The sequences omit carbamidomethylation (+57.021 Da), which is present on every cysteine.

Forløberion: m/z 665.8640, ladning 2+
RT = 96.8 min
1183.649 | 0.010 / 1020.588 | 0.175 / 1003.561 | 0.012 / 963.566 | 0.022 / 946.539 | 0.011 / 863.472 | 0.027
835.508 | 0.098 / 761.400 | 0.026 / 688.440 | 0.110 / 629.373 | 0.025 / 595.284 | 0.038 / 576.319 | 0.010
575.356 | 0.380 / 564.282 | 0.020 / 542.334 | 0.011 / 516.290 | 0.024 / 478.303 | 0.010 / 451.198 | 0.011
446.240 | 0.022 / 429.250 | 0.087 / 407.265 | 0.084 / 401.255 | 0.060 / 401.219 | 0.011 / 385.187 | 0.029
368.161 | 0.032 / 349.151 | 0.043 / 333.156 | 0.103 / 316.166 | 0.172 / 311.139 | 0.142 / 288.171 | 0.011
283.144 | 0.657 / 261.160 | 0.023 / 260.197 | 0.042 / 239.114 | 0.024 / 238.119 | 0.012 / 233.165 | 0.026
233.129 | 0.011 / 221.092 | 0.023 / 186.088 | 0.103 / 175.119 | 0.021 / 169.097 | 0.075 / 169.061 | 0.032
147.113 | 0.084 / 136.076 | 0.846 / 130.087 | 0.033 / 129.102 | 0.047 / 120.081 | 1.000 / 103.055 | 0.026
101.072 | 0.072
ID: FYGQFLPAFLK, probability 0.99
PTMs: none
Chemical formula: C69H95N13O14
Calculated mass: 1329.7121 Da
Precursor mass error: +1.0 ppm
Cleavages seen: 10 of 10
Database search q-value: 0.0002
Observed mass: 1329.713 Da
Order taken from the database: none
Fragment annotation: 101.072 [immonium Q], 120.081 [immonium F], 129.102 [y1-H2O+], 130.087 [y1-NH3+], 136.076 [immonium Y], 147.113 [y1+], 169.097 [int PA], 186.088 [int GQ], 221.092 [int YG], 233.165 [int FL-CO], 260.197 [y2+], 261.160 [int FL], 283.144 [a2+], 311.139 [b2+], 316.166 [int PAF], 333.156 [int GQF], 349.151 [int YGQ], 368.161 [b3+], 407.265 [y3+], 429.250 [int FLPA], 446.240 [int GQFL], 478.303 [y4+], 575.356 [y5+], 688.440 [y6+], 835.508 [y7+], 946.539 [y8-NH3+], 963.566 [y8+], 1003.561 [y9-NH3+], 1020.588 [y9+], 1183.649 [y10+]

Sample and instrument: Digestion protease: trypsin. The mass spectrometer used for acquisition was Q Exactive.